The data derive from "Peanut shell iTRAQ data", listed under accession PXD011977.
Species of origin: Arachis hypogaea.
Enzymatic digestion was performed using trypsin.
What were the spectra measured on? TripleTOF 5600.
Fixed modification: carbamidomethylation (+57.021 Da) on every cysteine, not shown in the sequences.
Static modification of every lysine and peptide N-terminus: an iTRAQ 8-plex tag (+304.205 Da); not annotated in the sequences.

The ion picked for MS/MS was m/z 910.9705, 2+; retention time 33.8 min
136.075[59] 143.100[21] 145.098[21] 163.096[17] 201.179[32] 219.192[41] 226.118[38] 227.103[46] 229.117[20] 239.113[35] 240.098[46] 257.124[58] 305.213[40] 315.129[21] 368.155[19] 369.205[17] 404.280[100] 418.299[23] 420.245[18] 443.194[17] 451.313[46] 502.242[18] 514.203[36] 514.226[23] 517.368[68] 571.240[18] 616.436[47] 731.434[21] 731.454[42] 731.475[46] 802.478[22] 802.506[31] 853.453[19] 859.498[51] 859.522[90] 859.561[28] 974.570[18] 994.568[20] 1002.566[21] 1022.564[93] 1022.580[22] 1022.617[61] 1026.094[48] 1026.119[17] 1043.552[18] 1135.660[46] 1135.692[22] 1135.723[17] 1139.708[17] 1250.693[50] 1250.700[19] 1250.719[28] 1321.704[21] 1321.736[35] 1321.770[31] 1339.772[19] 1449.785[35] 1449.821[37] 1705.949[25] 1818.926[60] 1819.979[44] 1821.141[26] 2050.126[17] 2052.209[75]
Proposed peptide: VLVDAGYIDAQQQP
Confidence: 99%
Mods: only the fixed ones
Theoretical neutral mass: 1819.9623 Da
Matched intensity: 34%
Bond coverage: 11 of 13
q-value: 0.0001
Precursor neutral mass: 1819.926 Da
Order taken from the database: Q12-P14
Fragment ions:
404.280,b1+ +V
517.368,b2+ +L
616.436,b3+ +V
731.454,b4+ +D
802.506,b5+ +A
859.522,b6+ +G
1022.580,b7+ +Y
1135.660,b8+ +I
1250.693,b9+ +D
1321.736,b10+ +A
1449.785,b11+ +Q
226.118,y2-H2O+
227.103,y2-NH3+
315.129,internal-DAQ
136.075,imm(Y)
305.213,cleaved tag